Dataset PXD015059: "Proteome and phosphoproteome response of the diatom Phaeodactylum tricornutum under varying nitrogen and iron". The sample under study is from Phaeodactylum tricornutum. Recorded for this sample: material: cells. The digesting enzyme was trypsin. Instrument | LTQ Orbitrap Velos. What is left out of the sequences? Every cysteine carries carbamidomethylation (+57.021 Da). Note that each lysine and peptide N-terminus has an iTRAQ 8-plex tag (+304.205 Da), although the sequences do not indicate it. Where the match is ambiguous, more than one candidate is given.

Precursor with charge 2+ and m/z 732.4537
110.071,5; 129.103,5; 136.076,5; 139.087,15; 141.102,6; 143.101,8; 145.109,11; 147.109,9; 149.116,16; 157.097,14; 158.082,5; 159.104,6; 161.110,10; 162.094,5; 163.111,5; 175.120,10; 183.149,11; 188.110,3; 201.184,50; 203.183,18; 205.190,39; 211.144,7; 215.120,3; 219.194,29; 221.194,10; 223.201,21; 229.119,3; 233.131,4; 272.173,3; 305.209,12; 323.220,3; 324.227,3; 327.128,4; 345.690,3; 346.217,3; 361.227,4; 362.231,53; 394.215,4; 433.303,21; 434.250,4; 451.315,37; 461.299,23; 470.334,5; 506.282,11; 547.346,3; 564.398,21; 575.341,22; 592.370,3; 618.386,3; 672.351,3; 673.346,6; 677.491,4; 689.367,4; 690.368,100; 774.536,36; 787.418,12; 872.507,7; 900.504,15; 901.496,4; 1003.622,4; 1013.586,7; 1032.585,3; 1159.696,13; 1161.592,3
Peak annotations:
183.149,int PI-CO
211.144,int PI
305.209,cleaved tag
324.227,int PIL
327.128,int NDP
362.231,b1
433.303,a2
451.315,y1
461.299,b2
547.346,a3
564.398,y2
575.341,b3
672.351,b4-H2O
673.346,b4-NH3
690.368,b4
774.536,y4
787.418,b5
872.507,a6
900.504,b6
1013.586,b7
Putative peptide: GVNDPILK
Probability: 99%
Other contenders: -
Modifications: only the fixed ones | Source protein: Glucose-6-phosphate 1-epimerase (PTTT1_LOCUS5331, A0A8J9X038) | Residues: 270-277 | Organism: Phaeodactylum tricornutum | Measured neutral mass: 1462.893 Da